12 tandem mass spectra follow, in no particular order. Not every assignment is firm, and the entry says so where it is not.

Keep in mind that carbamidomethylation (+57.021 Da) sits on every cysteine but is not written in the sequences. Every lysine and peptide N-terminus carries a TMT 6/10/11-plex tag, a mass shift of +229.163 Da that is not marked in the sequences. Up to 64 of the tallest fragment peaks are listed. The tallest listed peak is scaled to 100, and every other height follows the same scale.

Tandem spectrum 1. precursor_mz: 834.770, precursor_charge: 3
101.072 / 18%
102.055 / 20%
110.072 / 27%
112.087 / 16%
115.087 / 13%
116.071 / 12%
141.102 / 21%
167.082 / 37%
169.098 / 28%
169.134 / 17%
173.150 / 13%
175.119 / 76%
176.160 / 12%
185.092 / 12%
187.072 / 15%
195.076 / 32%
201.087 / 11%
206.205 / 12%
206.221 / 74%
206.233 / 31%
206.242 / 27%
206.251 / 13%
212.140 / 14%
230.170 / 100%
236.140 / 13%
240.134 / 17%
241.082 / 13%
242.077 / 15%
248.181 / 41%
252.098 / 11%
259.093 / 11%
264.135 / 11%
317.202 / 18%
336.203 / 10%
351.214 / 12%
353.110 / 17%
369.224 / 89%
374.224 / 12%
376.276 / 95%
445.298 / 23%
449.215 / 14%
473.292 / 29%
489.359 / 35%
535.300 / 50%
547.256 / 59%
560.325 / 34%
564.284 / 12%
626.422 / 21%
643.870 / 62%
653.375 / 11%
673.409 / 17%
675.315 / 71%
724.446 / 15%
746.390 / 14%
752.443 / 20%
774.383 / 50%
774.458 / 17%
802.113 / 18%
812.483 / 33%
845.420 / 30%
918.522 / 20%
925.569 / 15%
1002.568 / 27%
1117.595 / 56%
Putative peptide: no peptide assigned
Precursor neutral mass: 2501.288 Da

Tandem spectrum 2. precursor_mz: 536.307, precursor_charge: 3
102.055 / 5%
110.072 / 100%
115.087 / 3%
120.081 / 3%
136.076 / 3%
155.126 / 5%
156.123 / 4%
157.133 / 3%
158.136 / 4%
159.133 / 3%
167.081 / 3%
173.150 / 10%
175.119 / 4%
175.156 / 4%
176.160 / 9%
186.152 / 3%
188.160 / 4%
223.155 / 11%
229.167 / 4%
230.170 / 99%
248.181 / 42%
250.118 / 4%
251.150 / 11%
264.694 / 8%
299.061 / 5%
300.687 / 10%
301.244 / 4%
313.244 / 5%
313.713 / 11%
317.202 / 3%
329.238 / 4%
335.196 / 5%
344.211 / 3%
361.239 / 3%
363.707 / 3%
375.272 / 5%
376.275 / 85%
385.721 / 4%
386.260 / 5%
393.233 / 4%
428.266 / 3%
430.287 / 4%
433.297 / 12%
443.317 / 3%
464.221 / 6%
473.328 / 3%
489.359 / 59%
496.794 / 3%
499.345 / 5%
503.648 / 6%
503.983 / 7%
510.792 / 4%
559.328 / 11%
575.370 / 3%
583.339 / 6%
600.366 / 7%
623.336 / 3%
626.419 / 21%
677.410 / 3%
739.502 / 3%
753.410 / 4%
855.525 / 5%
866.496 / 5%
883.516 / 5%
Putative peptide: VRDS[Phospho]TLHLK
Match probability: 85%
Close rivals: VRDST[Phospho]LHLK [15%]
The fragments leave the site open.
Precursor neutral mass: 1605.899 Da
Peaks accounted for (top candidate): 376.275 -> y1; 489.359 -> y2; 626.419 -> y3; 313.713 -> y3++; 739.502 -> y4; 329.238 -> b1; 600.366 -> b3; 300.687 -> b3++; 583.339 -> b3-NH3; 335.196 -> b4-H3PO4++; 385.721 -> b5-H3PO4++; 883.516 -> b6-H3PO4; 510.792 -> b7-H3PO4++; 301.244 -> a1; 503.648 -> precursor-H3PO4+++; 223.155 -> internal LH-CO; 251.150 -> internal LH; 110.072 -> H immonium; 230.170 -> whole tag; 503.983 -> precursor-H3PO4+++ isotope

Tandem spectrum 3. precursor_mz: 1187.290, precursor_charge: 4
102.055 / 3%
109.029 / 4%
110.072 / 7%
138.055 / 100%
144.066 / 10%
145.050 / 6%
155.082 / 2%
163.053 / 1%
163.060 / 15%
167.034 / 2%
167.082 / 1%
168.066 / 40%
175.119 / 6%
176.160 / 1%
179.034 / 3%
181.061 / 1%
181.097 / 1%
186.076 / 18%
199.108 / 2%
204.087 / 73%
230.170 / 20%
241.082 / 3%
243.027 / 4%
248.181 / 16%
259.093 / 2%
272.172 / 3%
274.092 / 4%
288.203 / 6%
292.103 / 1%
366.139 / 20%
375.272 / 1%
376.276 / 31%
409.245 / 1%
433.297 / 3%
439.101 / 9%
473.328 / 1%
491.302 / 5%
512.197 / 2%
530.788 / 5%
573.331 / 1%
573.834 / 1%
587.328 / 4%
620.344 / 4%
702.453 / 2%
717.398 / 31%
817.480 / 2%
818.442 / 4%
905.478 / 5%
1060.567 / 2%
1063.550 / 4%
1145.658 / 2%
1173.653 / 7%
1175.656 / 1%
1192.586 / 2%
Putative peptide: unidentified
Precursor neutral mass: 4745.131 Da

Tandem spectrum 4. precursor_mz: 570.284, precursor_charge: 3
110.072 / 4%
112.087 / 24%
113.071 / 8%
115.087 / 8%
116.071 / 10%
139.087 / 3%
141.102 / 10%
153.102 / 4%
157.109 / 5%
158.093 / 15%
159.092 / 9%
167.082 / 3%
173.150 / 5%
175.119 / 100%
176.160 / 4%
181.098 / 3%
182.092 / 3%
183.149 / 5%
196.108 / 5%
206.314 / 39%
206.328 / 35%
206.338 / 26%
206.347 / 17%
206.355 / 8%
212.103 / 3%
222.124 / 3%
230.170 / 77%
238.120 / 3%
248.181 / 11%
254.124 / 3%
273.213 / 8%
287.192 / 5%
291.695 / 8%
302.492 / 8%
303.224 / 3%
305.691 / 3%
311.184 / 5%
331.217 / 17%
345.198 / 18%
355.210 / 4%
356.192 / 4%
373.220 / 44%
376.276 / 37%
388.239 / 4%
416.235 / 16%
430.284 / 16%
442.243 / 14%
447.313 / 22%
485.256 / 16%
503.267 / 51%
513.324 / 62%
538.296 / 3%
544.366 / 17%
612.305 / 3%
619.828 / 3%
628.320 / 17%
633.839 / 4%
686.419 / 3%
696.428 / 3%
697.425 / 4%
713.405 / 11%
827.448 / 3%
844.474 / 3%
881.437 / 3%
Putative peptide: DASPINRWS[Phospho]PTR
Match probability: 99%
Precursor neutral mass: 1707.830 Da
Peaks accounted for: 175.119 -> y1; 373.220 -> y3; 345.198 -> b1; 416.235 -> b2; 503.267 -> b3; 713.405 -> b5; 827.448 -> b6; 157.109 -> y1-H2O; 158.093 -> y1-NH3; 355.210 -> y3-H2O; 356.192 -> y3-NH3; 442.243 -> y4-H3PO4; 628.320 -> y5-H3PO4; 633.839 -> y11-H3PO4++; 485.256 -> b3-H2O; 619.828 -> b9-H3PO4++; 388.239 -> a2; 112.087 -> R-NH3 immonium; 159.092 -> W immonium; 230.170 -> whole tag

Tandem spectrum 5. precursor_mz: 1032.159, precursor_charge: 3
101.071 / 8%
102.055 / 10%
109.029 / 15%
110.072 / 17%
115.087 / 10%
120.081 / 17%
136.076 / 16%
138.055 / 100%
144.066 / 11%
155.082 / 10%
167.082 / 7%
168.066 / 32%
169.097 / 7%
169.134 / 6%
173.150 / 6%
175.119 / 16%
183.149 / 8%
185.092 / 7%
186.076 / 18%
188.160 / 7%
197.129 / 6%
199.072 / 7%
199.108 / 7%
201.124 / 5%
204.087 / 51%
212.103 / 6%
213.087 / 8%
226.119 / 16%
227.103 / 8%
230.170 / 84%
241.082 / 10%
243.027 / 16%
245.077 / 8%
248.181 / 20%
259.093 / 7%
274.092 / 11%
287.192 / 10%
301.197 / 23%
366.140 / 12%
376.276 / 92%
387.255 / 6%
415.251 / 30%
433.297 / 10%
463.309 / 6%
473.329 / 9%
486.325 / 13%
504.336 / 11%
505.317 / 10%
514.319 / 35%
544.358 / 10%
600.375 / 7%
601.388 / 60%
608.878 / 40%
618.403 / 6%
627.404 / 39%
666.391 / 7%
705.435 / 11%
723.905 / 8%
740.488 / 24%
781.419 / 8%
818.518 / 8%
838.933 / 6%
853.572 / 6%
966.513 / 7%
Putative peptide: GQVIIIS[Phospho]DS[Phospho]DDDDDERILSLEK with an M+1 precursor
Match probability: 99%
Precursor neutral mass: 3093.455 Da (M+1 peak)
Peaks accounted for: 376.276 -> y1; 505.317 -> y2; 618.403 -> y3; 705.435 -> y4; 818.518 -> y5; 544.358 -> y7++; 608.878 -> y8++; 666.391 -> y9++; 723.905 -> y10++; 781.419 -> y11++; 838.933 -> y12++; 287.192 -> b1; 415.251 -> b2; 514.319 -> b3; 627.404 -> b4; 740.488 -> b5; 853.572 -> b6; 387.255 -> a2; 486.325 -> a3; 201.124 -> internal LS; 245.077 -> internal DE; 101.071 -> Q immonium; 102.055 -> E immonium; 230.170 -> whole tag

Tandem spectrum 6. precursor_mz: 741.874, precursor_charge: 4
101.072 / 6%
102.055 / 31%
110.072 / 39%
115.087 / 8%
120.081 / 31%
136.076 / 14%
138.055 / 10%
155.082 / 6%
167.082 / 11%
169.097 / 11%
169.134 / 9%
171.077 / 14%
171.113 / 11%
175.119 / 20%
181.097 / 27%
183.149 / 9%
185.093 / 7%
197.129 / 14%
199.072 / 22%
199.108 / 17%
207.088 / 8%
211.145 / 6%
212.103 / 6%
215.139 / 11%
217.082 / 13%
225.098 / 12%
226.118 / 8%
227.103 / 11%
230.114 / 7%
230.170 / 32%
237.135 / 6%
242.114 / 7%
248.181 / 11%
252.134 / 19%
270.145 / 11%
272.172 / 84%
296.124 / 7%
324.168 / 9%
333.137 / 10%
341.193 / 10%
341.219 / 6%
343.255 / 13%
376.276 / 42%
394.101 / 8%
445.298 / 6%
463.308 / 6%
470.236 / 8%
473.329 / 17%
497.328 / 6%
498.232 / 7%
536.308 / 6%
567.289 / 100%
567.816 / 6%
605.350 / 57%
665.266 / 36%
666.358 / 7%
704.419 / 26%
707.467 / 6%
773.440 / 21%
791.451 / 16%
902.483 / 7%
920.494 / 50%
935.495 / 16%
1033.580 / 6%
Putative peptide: LFDVSEITSAAMVHSLPTAVPES[Phospho]PR with an M+1 precursor
Match probability: 99%
Precursor neutral mass: 2963.467 Da (M+1 peak)
Peaks accounted for: 175.119 -> y1; 272.172 -> y2; 665.266 -> y5; 333.137 -> y5++; 343.255 -> b1; 605.350 -> b3; 704.419 -> b4; 791.451 -> b5; 920.494 -> b6; 1033.580 -> b7; 341.193 -> y3-H3PO4; 470.236 -> y4-H3PO4; 567.289 -> y5-H3PO4; 666.358 -> y6-H3PO4; 935.495 -> y9-H3PO4; 773.440 -> b5-H2O; 902.483 -> b6-H2O; 169.134 -> internal VP-CO; 171.113 -> internal AV; 181.097 -> internal PT-H2O; 183.149 -> internal LP-CO; 197.129 -> internal VP; 199.072 -> internal SE-H2O; 199.108 -> internal PT; 207.088 -> internal HS-H2O; 211.145 -> internal LP; 212.103 -> internal SAA-H2O; 215.139 -> internal IT; 217.082 -> internal SE; 225.098 -> internal HS; 227.103 -> internal PE; 230.114 -> internal SAA; 237.135 -> internal VH; 252.134 -> internal PTA-H2O; 270.145 -> internal PTA; 324.168 -> internal VHS; 394.101 -> internal PES[Phospho]; 102.055 -> E immonium; 110.072 -> H immonium; 120.081 -> F immonium; 230.170 -> whole tag

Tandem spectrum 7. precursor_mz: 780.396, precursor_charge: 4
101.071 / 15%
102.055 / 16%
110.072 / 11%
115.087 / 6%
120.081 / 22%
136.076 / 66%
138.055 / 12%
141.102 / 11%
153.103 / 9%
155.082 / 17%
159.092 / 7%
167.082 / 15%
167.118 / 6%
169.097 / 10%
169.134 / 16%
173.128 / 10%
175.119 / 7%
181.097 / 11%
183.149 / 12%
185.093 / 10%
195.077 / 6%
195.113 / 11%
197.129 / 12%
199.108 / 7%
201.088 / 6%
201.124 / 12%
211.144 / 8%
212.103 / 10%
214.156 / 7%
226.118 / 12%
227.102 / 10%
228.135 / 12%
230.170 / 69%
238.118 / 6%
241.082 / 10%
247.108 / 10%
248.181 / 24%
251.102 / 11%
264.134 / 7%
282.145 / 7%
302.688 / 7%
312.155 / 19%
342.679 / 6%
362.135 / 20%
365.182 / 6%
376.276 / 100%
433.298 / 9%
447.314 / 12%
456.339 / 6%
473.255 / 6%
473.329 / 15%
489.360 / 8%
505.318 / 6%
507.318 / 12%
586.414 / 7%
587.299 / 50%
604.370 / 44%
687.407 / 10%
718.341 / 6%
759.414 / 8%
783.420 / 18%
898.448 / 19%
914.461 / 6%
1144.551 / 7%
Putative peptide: not identified
Precursor neutral mass: 3117.555 Da

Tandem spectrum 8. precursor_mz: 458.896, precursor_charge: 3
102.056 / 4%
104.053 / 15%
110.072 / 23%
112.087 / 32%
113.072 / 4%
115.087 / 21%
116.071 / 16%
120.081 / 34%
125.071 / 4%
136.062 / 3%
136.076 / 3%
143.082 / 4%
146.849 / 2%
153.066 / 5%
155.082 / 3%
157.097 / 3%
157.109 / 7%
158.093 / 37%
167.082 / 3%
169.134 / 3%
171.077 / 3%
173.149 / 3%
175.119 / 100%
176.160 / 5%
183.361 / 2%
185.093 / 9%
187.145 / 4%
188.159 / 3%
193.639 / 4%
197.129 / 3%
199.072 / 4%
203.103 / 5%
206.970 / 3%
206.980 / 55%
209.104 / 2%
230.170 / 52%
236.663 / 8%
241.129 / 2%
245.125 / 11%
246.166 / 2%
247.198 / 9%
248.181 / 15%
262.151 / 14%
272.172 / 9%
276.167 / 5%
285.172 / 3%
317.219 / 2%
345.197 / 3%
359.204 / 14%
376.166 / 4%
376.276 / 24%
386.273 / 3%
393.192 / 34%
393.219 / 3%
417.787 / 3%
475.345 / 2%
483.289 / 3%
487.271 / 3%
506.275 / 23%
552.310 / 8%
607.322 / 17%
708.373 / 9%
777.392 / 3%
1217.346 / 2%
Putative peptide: RNS[Phospho]TTIMSR
Match probability: 98%
Precursor neutral mass: 1373.666 Da
Peaks accounted for: 175.119 -> y1; 262.151 -> y2; 393.192 -> y3; 506.275 -> y4; 607.322 -> y5; 708.373 -> y6; 386.273 -> b1; 193.639 -> b1++; 157.109 -> y1-H2O; 158.093 -> y1-NH3; 245.125 -> y2-NH3; 376.166 -> y3-NH3; 777.392 -> y7-H3PO4; 483.289 -> b2-NH3; 285.172 -> b3-H3PO4++; 104.053 -> M immonium; 112.087 -> R-NH3 immonium; 230.170 -> whole tag

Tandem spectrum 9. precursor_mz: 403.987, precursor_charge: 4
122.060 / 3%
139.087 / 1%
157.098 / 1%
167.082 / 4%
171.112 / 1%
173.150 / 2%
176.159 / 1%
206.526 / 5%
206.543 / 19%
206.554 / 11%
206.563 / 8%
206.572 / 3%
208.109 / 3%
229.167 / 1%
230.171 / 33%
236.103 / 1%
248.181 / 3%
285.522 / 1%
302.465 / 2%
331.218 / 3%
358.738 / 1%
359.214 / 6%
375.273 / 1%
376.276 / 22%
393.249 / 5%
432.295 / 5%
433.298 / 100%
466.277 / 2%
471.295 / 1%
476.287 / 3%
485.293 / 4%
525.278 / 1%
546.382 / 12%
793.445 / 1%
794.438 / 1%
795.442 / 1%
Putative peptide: EKS[Phospho]PSLGK
Match probability: 95%
Precursor neutral mass: 1611.919 Da
Peaks accounted for: 376.276 -> y1; 433.298 -> y2; 546.382 -> y3; 359.214 -> b1; 358.738 -> b2++; 393.249 -> b3-H3PO4++; 485.293 -> b5-H3PO4++; 525.278 -> b5-H2O++; 331.218 -> a1; 171.112 -> internal LG; 230.171 -> whole tag

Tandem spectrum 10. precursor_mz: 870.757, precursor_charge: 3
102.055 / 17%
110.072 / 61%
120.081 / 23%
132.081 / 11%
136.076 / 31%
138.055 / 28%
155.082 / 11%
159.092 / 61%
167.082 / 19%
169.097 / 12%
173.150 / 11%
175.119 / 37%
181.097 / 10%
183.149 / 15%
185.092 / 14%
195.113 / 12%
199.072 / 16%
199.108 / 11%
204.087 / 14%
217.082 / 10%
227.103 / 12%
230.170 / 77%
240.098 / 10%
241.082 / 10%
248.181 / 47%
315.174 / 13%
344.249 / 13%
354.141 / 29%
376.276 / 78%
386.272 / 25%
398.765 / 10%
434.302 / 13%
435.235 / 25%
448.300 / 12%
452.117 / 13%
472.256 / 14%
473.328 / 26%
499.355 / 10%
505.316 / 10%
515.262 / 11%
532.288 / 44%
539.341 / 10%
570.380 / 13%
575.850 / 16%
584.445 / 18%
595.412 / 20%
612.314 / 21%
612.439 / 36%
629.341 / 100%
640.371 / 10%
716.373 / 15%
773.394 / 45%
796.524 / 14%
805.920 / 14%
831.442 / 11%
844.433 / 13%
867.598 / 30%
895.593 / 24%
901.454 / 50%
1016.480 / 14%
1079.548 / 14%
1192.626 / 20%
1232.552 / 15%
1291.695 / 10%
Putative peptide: RLLPSVWS[Phospho]ESEDGAGSPPPYR with an M+1 precursor
Match probability: 99%
Precursor neutral mass: 2609.249 Da (M+1 peak)
Peaks accounted for: 175.119 -> y1; 435.235 -> y3; 532.288 -> y4; 629.341 -> y5; 315.174 -> y5++; 716.373 -> y6; 773.394 -> y7; 844.433 -> y8; 901.454 -> y9; 1016.480 -> y10; 1232.552 -> y12; 386.272 -> b1; 499.355 -> b2; 612.439 -> b3; 796.524 -> b5; 398.765 -> b5++; 895.593 -> b6; 448.300 -> b6++; 515.262 -> y4-NH3; 612.314 -> y5-NH3; 595.412 -> b3-NH3; 575.850 -> b8-H3PO4++; 640.371 -> b9-H3PO4++; 805.920 -> b12-H3PO4++; 584.445 -> a3; 867.598 -> a6; 167.082 -> internal PS-H2O; 185.092 -> internal PS; 195.113 -> internal PP; 199.072 -> internal ES-H2O; 217.082 -> internal ES; 102.055 -> E immonium; 136.076 -> Y immonium; 159.092 -> W immonium; 230.170 -> whole tag

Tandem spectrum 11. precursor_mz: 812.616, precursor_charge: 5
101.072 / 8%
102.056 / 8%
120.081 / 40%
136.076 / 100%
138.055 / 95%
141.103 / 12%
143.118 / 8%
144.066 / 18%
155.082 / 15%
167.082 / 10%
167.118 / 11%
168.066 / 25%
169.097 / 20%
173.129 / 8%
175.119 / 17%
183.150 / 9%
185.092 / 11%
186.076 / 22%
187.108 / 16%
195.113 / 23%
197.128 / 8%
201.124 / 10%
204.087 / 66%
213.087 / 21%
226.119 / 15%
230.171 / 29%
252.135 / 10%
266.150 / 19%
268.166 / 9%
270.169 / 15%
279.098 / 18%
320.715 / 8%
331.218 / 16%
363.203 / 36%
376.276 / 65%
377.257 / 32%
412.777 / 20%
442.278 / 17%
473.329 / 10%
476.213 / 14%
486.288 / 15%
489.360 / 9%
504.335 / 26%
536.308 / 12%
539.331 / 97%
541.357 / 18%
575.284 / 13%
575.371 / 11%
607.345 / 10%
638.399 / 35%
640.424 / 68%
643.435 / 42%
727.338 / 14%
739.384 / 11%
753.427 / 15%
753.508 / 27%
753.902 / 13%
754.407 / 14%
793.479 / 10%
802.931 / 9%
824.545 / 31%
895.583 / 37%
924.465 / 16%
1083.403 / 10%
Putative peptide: none found
Precursor neutral mass: 4058.044 Da

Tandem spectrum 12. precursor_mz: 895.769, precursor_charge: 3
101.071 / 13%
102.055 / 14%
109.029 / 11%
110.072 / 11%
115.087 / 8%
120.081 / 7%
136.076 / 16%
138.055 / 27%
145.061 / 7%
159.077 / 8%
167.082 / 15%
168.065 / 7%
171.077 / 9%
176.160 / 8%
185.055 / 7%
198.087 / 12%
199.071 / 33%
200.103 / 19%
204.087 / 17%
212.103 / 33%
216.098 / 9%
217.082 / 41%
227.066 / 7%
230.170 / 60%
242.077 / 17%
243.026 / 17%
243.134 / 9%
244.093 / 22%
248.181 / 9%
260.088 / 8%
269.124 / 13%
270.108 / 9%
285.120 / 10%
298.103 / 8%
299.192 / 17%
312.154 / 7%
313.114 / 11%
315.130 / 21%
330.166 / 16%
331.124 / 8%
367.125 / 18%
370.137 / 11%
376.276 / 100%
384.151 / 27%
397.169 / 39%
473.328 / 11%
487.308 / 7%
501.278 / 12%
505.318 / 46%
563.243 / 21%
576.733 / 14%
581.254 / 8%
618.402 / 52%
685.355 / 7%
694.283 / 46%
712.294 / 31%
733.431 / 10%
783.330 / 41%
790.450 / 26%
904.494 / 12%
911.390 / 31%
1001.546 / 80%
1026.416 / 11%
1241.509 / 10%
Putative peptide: S[Phospho]PSMAQDSGASELLPNGDLEK with an M+1 precursor
Match probability: 99%
Precursor neutral mass: 2684.285 Da (M+1 peak)
Peaks accounted for: 376.276 -> y1; 505.318 -> y2; 618.402 -> y3; 733.431 -> y4; 790.450 -> y5; 904.494 -> y6; 1001.546 -> y7; 501.278 -> y7++; 397.169 -> b1; 581.254 -> b3; 712.294 -> b4; 783.330 -> b5; 911.390 -> b6; 1026.416 -> b7; 1241.509 -> b10; 487.308 -> y2-H2O; 563.243 -> b3-H2O; 694.283 -> b4-H2O; 685.355 -> b5-H3PO4; 145.061 -> internal SG; 159.077 -> internal AS; 198.087 -> internal SGA-H2O; 199.071 -> internal SE-H2O; 200.103 -> internal AQ; 212.103 -> internal PN; 216.098 -> internal SGA; 217.082 -> internal SE; 242.077 -> internal DSG-H2O; 243.134 -> internal EL; 244.093 -> internal QD; 260.088 -> internal DSG; 269.124 -> internal PNG; 312.154 -> internal SEL-H2O; 313.114 -> internal QDS-H2O; 315.130 -> internal AQD; 330.166 -> internal SEL; 331.124 -> internal QDS; 384.151 -> internal PNGD; 101.071 -> Q immonium; 102.055 -> E immonium; 230.170 -> whole tag

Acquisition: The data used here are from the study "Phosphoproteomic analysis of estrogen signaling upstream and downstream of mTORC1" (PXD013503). organism=Homo sapiens. These spectra were measured on Q Exactive.